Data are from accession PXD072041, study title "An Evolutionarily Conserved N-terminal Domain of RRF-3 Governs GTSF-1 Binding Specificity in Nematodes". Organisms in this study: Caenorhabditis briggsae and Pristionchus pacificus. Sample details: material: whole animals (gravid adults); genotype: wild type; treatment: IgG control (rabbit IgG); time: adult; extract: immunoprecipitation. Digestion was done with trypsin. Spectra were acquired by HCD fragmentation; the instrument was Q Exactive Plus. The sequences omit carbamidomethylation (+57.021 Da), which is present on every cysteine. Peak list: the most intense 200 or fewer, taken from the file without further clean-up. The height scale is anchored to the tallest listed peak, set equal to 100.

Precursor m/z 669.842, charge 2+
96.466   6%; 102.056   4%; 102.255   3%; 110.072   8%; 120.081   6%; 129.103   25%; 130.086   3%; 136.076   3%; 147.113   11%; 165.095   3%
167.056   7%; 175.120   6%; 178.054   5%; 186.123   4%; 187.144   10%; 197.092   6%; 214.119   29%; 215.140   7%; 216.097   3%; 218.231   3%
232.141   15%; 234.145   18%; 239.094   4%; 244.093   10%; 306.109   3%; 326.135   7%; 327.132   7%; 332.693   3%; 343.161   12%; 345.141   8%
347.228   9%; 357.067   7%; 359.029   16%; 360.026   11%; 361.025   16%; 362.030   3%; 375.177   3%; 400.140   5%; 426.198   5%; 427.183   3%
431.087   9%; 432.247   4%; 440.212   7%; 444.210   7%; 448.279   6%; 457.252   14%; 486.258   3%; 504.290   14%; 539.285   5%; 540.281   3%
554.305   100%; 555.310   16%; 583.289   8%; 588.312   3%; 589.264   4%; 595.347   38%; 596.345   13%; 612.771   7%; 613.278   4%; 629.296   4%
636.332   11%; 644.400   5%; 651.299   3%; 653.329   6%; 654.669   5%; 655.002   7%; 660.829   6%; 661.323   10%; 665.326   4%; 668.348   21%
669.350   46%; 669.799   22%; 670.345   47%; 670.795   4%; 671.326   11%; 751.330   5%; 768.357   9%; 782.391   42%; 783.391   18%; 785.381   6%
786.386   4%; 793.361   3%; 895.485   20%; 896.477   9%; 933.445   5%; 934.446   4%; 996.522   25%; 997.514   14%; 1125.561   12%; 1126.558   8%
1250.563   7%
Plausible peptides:
- VNETLNNPPQGR - 0.99
Modifications: none; Elemental formula: C55H91N19O20; Monoisotopic mass: 1337.6688 Da; Bond coverage: 8 of 11; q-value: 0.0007; Observed mass: 1337.669 Da
Peak identities: y1 = 175.12 | y2 = 232.14 | y4 = 457.25 | y5 = 554.31 | y7 = 782.39 | y9 = 996.52 | y10 = 1125.56 | b2 = 214.12 | b3 = 343.16 | b4 = 444.21 | b7 = 785.38 | b2-NH3 = 197.09 | b3-NH3 = 326.14 | b4-H2O = 426.20 | b4-NH3 = 427.18 | b5-H2O = 539.29 | b6-H2O = 653.33 | b7-NH3 = 768.36 | a2 = 186.12 | prec-NH3^2 = 661.32 | int TL-CO = 187.14 | int TL = 215.14 | int NE-CO = 216.10 | int NE = 244.09 | int NET-H2O = 327.13 | int NET = 345.14 | imm(E) = 102.06 | y5 13C = 555.31 | y7 13C = 783.39 | b7 13C = 786.39 | y10 13C = 1126.56